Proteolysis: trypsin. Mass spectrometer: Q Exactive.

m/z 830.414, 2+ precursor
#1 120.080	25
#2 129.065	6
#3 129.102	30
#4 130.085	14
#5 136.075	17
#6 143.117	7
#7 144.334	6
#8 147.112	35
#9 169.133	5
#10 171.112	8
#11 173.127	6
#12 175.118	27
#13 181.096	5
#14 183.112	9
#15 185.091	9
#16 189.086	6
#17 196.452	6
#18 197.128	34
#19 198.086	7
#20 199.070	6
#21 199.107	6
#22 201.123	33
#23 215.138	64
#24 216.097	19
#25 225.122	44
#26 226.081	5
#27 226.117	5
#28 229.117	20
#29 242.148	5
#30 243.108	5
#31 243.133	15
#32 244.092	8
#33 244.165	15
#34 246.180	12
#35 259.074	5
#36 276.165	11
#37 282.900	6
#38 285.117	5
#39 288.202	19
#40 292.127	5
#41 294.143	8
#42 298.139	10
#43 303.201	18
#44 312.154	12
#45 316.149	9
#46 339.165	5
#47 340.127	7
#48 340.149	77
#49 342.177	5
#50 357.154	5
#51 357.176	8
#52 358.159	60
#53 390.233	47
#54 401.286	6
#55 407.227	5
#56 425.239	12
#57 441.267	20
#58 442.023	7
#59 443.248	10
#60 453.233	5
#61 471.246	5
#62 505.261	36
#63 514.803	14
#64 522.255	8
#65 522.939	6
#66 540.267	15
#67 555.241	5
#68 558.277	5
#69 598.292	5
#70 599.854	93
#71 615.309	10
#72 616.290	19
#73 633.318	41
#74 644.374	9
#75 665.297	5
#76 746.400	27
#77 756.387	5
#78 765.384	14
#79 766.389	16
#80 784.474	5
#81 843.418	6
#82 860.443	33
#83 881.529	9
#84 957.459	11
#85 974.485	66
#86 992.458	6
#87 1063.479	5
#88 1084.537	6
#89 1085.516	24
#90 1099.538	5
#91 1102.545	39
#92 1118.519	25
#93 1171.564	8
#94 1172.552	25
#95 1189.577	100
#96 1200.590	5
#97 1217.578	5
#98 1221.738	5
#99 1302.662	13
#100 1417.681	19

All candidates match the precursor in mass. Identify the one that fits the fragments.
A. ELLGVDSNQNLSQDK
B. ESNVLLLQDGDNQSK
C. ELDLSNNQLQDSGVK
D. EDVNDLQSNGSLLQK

(C)

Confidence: 0.95
Peak identities: {"1189.577": "y11", "340.149": "b3-H2O", "215.138": "a2", "358.159": "b3", "390.233": "y4", "225.122": "b2-H2O", "633.318": "y6", "1102.545": "y10", "505.261": "y5", "147.112": "y1", "201.123": "LS internal", "129.102": "y1-H2O", "746.400": "y7", "1172.552": "y11-NH3", "1085.516": "y10-NH3", "229.117": "LD internal", "616.290": "y6-NH3", "1417.681": "y13", "216.097": "QD-CO internal", "303.201": "y3", "540.267": "b5-H2O", "243.133": "b2", "130.085": "y1-NH3", "1302.662": "y12", "246.180": "y2", "298.139": "DLS-H2O internal", "615.309": "y6-H2O", "443.248": "a4", "183.112": "LS-H2O internal", "316.149": "DLS internal", "1171.564": "y11-H2O", "244.092": "QD internal", "357.176": "LQD internal", "173.127": "LS-CO internal", "1084.537": "y10-H2O", "558.277": "b5", "243.108": "NQ internal", "242.148": "QL internal", "453.233": "b4-H2O", "471.246": "b4"}